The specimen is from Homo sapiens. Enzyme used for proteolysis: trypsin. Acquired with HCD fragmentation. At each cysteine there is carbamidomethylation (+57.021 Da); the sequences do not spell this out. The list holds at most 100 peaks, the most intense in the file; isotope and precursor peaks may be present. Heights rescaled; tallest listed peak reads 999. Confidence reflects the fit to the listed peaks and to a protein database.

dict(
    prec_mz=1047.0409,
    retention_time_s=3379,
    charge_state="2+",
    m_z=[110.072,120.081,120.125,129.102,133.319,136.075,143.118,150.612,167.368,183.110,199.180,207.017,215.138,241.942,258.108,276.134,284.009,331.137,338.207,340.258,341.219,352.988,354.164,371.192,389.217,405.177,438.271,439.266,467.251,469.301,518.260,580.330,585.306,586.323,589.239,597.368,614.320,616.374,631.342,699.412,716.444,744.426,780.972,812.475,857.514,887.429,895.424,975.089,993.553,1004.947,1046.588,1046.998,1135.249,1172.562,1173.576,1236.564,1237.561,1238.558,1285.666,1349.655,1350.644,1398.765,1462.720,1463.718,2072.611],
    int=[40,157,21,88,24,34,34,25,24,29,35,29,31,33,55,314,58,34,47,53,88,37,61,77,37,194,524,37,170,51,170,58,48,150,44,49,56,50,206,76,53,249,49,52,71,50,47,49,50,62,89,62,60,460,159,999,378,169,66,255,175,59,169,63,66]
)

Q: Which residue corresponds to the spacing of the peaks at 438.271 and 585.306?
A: The spacing comes out at 147.035. That corresponds to methionine (M) with oxidation, residue mass 147.035.

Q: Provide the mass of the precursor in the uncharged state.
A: M = (m/z − 1.00728) × 2 = 2092.067 Da.

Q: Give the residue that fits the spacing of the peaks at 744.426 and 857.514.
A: The observed gap, 113.088, agrees with the residue mass of leucine or isoleucine (L/I), 113.084.

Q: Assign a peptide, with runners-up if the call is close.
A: FQELLLLPEDYFM[Oxidation]PPPK
Match probability: 0.99

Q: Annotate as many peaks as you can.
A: 341.22 [y3]; 438.27 [y4]; 585.31 [y5]; 895.42 [y7]; 1236.56 [y10]; 1349.66 [y11]; 1462.72 [y12]; 276.13 [b2]; 405.18 [b3]; 518.26 [b4]; 631.34 [b5]; 744.43 [b6]; 857.51 [b7]; 129.10 [y1-18]; 1172.56 [y10-64]; 614.32 [b5-17]; 258.11 [internal QE]; 340.26 [internal LLL]; 371.19 [internal QEL]; 469.30 [internal ELLL]; 120.08 [imm F]; 136.08 [imm Y]; 1237.56 [y10 M+1]; 1238.56 [y10 M+2]; 1463.72 [y12 M+1]